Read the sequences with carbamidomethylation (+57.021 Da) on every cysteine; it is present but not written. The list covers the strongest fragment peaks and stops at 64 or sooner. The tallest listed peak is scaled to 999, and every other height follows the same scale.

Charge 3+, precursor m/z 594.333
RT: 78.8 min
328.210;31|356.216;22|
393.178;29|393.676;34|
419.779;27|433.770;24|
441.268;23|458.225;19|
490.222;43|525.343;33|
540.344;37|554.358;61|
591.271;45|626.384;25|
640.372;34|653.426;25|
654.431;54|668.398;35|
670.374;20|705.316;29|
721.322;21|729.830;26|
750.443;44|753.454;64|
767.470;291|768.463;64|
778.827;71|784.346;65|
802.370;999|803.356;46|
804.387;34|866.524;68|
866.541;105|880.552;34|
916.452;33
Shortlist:
1. ILEVVVNVIPNTEGER (confidence 0.99)
Mods: none
Formula: C78H133N21O26
Calculated monoisotopic mass: 1779.9731 Da
Matched intensity: 69%
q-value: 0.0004
Source protein: Tail fiber protein (A0A6M4B9N9)
Termini: one end was not made by the enzyme
Matched peaks: {"y(7)": 802.370, "b(7)": 767.470, "b(8)": 866.541, "y(7)-H2O": 784.346, "b(5)": 554.358, "y(5)": 591.271, "b(7)-NH3": 750.443, "y(4)": 490.222, "y(7)-NH3^2": 393.178, "y(6)": 705.316, "b(6)": 653.426, "internal LEVV": 441.268, "b(3)": 356.216, "y(8)^2": 458.225}

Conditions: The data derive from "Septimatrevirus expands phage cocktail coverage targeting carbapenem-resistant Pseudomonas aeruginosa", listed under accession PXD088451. The proteins had been digested by trypsin. MS instrument: timsTOF HT.